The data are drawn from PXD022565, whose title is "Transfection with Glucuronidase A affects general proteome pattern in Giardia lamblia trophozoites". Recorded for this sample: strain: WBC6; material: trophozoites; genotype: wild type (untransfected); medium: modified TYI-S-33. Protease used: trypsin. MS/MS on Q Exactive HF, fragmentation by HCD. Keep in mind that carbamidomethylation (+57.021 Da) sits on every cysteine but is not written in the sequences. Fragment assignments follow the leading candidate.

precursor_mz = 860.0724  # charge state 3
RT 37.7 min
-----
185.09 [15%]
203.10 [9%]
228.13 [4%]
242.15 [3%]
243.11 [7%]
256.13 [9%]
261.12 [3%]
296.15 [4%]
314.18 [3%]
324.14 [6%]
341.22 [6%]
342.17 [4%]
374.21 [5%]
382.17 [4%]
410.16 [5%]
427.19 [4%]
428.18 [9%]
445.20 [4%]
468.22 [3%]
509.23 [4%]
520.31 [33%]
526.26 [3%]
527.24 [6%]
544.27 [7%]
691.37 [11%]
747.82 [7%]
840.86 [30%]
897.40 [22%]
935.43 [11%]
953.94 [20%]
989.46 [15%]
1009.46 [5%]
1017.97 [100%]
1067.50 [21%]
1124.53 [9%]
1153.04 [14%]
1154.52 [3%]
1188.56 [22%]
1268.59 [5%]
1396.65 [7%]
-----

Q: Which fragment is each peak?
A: y5+ (691.37) | y7+ +ED (935.43) | y7++ (468.22) | y12++ (747.82) | y14++ +GE (840.86) | y15++ +I (897.40) | y16++ +L (953.94) | y17++ +A (989.46) | y18++ +G (1017.97) | y19++ +V (1067.50) | y20++ +N (1124.53) | y21++ +G (1153.04) | y22++ +A (1188.56) | b2+ +TT (203.10) | b5+ +AGN (445.20) | b6+ +V (544.27) | y18-NH3++ (1009.46) | b2-H2O+ (185.09) | b3-H2O+ (256.13) | b5-H2O+ (427.19) | b5-NH3+ (428.18) | b6-H2O+ (526.26) | b6-NH3+ (527.24) | int VGA (228.13) | int GAL (242.15) | int AGN (243.11) | int VGAL (341.22) | int AGNV (342.17)

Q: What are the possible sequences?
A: TTAGNVGALIGENCVADEDSICRR
Certainty: 99%

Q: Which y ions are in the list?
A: y5, y7, y12, y14, y15, y16, y17, y18, y19, y20, y21 and y22.

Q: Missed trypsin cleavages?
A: Number missed: 1, directly after R23.

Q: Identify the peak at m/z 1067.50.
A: m/z 1067.50 is identified as y19++, representing the last 19 residues (VGALIGENCVADEDSICRR), charge 2+.

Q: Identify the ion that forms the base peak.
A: What appears at m/z 1017.97 is y18++, namely the last 18 residues (GALIGENCVADEDSICRR), charge 2+.